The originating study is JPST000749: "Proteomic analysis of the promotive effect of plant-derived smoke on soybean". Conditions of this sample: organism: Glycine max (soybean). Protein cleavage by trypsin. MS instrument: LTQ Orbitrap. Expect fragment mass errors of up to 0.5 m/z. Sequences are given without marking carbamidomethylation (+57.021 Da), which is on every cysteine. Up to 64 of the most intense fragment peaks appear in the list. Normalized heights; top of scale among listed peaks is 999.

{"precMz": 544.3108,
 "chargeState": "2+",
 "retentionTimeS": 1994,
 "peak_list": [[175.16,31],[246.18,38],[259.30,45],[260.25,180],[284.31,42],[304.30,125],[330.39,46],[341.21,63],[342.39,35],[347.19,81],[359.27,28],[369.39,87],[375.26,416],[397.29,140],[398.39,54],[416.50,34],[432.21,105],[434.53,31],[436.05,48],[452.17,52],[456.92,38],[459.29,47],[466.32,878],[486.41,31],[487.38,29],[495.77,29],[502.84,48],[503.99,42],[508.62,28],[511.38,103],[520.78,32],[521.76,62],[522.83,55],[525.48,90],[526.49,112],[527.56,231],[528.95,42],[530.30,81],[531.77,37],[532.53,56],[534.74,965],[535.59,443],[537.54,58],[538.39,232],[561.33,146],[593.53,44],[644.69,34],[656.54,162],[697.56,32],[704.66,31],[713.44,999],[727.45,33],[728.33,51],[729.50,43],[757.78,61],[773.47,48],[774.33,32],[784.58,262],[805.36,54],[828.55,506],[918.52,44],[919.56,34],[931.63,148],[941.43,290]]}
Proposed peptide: GVFAGEPAVIK (prob. 0.99)
Mass error: -0.3 ppm
Backbone bonds with an ion: 8 of 10
Measured neutral mass: 1086.607 Da
Residues the ladder does not order: G1-V2, P7-A8
Marked peaks:
260.25 → y2
304.30 → b3
347.19 → a4
359.27 → y3
375.26 → b4
432.21 → b5
466.32 → y9 2+
527.56 → y5
561.33 → b6
656.54 → y6
713.44 → y7
784.58 → y8
828.55 → b9
931.63 → y9
941.43 → b10